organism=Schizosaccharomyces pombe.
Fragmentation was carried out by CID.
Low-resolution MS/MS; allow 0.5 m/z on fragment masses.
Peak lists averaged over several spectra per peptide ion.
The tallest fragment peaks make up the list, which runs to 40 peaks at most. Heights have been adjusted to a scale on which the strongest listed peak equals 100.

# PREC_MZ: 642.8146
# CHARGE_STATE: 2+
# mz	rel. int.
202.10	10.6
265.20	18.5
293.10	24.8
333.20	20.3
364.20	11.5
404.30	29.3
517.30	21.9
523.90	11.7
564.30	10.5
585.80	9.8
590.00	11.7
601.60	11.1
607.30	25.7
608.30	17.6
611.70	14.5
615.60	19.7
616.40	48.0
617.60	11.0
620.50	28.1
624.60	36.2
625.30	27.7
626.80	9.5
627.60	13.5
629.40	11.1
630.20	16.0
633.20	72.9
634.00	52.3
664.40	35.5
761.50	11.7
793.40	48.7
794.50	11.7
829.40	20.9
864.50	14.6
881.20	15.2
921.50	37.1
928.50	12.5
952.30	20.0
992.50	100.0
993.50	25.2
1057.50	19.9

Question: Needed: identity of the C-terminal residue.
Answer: Arginine, i.e. R.

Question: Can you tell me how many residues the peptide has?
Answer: The peptide has 12 residues.

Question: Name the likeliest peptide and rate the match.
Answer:
1. YEAGAEFLASAR: firm

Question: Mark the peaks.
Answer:
265.20 → a2
293.10 → b2
333.20 → y3
364.20 → b3
404.30 → y4
517.30 → y5
664.40 → y6
793.40 → y7
794.50 → y7 iso1
864.50 → y8
921.50 → y9
952.30 → b9
992.50 → y10
993.50 → y10 iso1

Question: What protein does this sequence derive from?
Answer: Pyruvyl transferase 1 (pvg1, Q9UT27), residues 320 to 331.

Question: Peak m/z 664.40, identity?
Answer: The ion observed at m/z 664.40 is y6. It represents the last 6 residues (FLASAR), charge 1+.

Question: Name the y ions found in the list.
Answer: y3, y4, y5, y6, y7, y8, y9 and y10.

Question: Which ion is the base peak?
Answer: That's y10 at m/z 992.50, in other words the last 10 residues (AGAEFLASAR), charge 1+.